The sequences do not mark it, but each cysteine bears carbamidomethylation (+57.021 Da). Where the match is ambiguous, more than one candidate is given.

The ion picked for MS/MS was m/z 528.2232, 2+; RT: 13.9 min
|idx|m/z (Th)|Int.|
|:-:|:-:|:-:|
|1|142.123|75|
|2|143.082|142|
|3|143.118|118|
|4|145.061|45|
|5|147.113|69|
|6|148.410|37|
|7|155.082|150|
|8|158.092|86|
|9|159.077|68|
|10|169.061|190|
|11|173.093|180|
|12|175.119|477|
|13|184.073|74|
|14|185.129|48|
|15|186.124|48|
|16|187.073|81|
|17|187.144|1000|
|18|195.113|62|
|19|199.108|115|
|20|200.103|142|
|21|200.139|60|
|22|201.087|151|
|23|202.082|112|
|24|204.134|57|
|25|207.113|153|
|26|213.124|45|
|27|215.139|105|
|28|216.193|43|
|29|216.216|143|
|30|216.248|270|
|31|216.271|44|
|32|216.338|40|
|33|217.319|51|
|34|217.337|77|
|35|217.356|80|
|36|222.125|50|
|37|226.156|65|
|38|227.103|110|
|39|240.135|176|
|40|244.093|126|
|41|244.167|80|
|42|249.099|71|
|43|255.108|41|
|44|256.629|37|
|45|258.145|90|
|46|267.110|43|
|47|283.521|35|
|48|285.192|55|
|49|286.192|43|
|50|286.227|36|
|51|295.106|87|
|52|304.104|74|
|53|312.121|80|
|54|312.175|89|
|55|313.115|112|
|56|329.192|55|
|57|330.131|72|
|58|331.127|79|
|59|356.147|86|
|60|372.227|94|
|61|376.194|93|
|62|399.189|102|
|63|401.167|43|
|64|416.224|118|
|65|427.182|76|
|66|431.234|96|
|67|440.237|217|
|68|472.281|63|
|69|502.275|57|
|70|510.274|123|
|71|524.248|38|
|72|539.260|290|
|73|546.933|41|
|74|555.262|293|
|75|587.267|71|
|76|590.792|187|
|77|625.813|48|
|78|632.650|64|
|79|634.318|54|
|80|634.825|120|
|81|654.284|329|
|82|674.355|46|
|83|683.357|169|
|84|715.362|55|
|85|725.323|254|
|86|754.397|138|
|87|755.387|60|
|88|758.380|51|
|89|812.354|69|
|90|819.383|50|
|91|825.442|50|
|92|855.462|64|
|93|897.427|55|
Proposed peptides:
1) (ac)-SGGSADYNSR (confidence 0.99)
PTMs: acetylation on the N-terminus; Monoisotopic mass: 1054.4316 Da; Precursor mass error: +0.3 ppm; Share of listed intensity explained: 24%; Bonds covered: 7 of 9; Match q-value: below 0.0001; Precursor neutral mass: 1054.432 Da; Stretches of unproven order: S1-G2, N8-S9
Matched peaks: 158.09 is y1-NH3, 159.08 is a2, 169.06 is b2-H2O, 175.12 is y1, 184.07 is internal GGS-H2O, 187.07 is b2, 202.08 is internal GGS, 244.09 is b3, 313.12 is b4-H2O, 331.13 is b4, 376.19 is y3, 539.26 is y4, 654.28 is y5, 725.32 is y6, 812.35 is y7
Apparently also in the isolation window: TLKEEAEKPEEAAKDQHR [z=4] - 215.14 is b2, 440.24 is y3, 472.28 is b4, 555.26 is y4, 683.36 is y5, 754.40 is y6

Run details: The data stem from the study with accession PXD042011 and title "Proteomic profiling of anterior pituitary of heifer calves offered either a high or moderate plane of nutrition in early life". Sample species: Bos taurus. Sample conditions: material: anterior pituitary; time: 21 weeks of age. Proteins were subjected to digestion with trypsin. Measured on Q Exactive HF (HCD).